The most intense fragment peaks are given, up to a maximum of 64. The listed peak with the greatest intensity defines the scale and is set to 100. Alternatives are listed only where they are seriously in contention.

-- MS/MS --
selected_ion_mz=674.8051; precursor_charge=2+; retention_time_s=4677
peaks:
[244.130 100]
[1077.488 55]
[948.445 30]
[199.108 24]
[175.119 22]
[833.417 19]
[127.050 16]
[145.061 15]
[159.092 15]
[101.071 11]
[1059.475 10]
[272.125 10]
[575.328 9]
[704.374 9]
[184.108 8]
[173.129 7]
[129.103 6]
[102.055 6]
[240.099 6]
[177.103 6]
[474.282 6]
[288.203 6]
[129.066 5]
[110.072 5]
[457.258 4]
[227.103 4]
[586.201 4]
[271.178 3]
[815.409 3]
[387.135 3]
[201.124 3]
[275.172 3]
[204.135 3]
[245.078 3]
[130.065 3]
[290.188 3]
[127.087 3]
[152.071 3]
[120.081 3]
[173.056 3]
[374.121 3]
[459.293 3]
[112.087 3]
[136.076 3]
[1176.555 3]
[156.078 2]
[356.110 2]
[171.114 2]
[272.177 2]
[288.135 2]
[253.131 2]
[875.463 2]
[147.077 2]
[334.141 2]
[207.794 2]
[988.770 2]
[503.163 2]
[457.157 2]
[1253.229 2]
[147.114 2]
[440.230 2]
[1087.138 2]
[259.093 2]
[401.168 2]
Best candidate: (+57.02)-DVEDEETWIR
Probability correct: 80%
Could also be: D(+57.02)VEDEETWIR, 10%
The fragments leave the site open.
From protein: Spectrin alpha chain, non-erythrocytic 1 (SPTAN1, Q13813)
Protein positions: 792-801
Identified fragments for the first candidate:
- immonium E, 102.055
- immonium R-NH3, 112.087
- a1, 145.061
- immonium W, 159.092
- b1, 173.056
- y1, 175.119
- a2, 244.130
- int ED, 245.078
- int EE, 259.093
- y2-NH3, 271.178
- b2, 272.125
- int TW, 288.135
- y2, 288.203
- int EDE-H2O, 356.110
- int EDE, 374.121
- b3, 401.168
- y3-NH3, 457.258
- y3, 474.282
- int EDEE, 503.163
- y4, 575.328
- y5, 704.374
- y6-H2O, 815.409
- y6, 833.417
- y7, 948.445
- y8-H2O, 1059.475
- y8, 1077.488
- y9, 1176.555

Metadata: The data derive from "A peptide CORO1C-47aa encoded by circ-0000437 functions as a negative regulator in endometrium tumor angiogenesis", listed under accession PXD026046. The specimen is from Homo sapiens. Sample details: strain: Ishikawa; material: cells; treatment: anti-HA immunoprecipitation. The proteins had been digested by trypsin. Measured on LTQ Orbitrap Elite (HCD).